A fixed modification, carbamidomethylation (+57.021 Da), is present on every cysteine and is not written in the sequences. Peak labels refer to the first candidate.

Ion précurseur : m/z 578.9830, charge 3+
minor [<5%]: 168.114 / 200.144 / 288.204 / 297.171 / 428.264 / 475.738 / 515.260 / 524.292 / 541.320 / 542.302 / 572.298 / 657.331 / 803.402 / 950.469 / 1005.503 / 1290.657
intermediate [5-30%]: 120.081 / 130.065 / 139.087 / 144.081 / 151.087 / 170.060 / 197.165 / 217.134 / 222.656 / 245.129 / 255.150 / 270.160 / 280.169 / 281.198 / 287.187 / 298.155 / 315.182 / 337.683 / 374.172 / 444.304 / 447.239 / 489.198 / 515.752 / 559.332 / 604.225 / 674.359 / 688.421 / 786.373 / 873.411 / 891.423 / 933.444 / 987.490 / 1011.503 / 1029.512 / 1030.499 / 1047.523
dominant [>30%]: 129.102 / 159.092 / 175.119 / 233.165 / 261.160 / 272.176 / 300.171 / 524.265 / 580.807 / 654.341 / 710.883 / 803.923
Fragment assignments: 524.265 [y8++] | 710.883 [y11++] | 233.165 [int(LF-CO)] | 261.160 [int(LF)] | 300.171 [int(WL)] | 175.119 [y1] | 654.341 [y10++] | 159.092 [imm. W] | 580.807 [y9++] | 803.923 [y12++] | 272.176 [int(WL-CO)] | 1030.499 [y8-NH3] | 1047.523 [y8] | 298.155 [b2-NH3] | 120.081 [imm. F] | 447.239 [int(WLF)] | 222.656 [y3++] | 444.304 [y3] | 559.332 [y4] | 515.752 [y8-NH3++] | 1029.512 [y8-H2O] | 489.198 [int(PFED)] | 280.169 [y4++] | 604.225 [int(PFEDD)] | 217.134 [int(PF-CO)] | 245.129 [int(PF)] | 287.187 [a2] | 786.373 [y6-NH3] | 315.182 [b2] | 933.444 [y7-NH3] | 337.683 [y5++] | 374.172 [int(PFE)] | 688.421 [b5] | 674.359 [y5] | 515.260 [y8-H2O++] | 428.264 [b3] | 542.302 [y4-NH3] | 803.402 [y6] | 475.738 [y7++] | 657.331 [y5-NH3] | 1290.657 [y10-NH3] | 297.171 [b2-H2O] | 541.320 [y4-H2O] | 572.298 [y9-NH3++] | 950.469 [y7]
Best hit: KWLFLPFEDDLRR
P(correct): 99%
Chemical formula: C83H123N21O20
Theoretical neutral mass: 1733.9253 Da
Error: +1.1 ppm
Share of listed intensity explained: 80%
Protein match: Nucleoredoxin-like protein 1 (NXNL1, Q96CM4)
Species: Homo sapiens

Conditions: The biological material was derived from Homo sapiens. The sample: clinical group: histologically normal; time: adult; material: retina; extract: SDS-PAGE gel protein fractionation; method: gel fractionation, LTQ Orbitrap Elite; fraction: 19. Digestion enzyme: trypsin. Fragmentation technique: HCD.